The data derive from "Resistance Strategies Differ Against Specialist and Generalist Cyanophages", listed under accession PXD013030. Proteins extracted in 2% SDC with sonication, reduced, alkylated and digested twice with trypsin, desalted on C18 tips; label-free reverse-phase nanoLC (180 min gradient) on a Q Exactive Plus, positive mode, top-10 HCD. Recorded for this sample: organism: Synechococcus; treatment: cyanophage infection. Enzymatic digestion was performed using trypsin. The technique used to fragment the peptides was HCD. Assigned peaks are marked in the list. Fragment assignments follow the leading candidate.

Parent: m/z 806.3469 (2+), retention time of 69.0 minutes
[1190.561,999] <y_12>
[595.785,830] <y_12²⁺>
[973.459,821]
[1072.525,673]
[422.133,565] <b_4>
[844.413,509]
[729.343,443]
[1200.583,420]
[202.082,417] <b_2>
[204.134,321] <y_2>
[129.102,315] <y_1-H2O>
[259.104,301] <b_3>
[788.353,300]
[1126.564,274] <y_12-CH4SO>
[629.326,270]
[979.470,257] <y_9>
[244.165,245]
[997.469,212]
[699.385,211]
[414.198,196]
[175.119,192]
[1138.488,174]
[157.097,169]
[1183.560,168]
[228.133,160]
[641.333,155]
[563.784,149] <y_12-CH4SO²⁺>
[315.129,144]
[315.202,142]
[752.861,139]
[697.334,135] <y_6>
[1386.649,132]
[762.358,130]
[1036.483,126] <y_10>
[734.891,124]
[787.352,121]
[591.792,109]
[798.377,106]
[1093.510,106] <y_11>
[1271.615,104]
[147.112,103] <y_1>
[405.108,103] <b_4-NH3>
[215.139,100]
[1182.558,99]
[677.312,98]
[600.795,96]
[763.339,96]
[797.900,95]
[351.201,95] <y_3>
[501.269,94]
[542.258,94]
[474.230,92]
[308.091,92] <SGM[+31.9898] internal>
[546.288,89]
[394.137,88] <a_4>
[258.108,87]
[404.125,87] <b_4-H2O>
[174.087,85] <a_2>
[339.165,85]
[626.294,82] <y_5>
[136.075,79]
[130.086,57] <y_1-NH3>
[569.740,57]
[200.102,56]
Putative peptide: NSGM[+31.9898]PGGPGQAM[+15.9949]QFGK
Confidence: very likely
Modifications: dioxidation on M4 and oxidation on M12
Formula: C65H102N20O24S2
Error: -1.5 ppm
Bond coverage: 11 of 15
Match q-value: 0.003
Measured neutral mass: 1610.679 Da